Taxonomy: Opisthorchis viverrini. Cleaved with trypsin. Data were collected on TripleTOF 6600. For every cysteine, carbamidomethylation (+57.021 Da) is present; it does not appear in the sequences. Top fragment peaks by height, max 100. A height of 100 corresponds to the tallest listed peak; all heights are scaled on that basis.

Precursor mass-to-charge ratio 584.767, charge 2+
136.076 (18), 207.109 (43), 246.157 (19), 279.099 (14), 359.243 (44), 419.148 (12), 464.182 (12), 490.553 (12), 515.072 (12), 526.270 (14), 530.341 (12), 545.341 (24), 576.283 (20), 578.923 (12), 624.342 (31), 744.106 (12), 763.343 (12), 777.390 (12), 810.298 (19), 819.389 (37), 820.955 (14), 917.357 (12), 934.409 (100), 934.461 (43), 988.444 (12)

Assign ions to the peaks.
934.409: y(7)
359.243: y(3)
207.109: a(2)
819.389: y(6)
246.157: y(2)
810.298: b(6)
136.076: imm. Y
279.099: int YD
464.182: b(4)

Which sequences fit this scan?
AYDNCWIAR
Match confidence: firm
Close rivals: none found

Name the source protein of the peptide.
phosphoenolpyruvate carboxykinase (GTP) (T265_07882, A0A074ZAX5), residues 62 to 70 (shared; other genes: 1).

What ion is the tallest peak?
m/z 934.409 is due to y(7), that is, the last 7 residues (DNCWIAR), charge 1+.

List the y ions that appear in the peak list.
y2, y3, y6 and y7.

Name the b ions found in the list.
b4 and b6.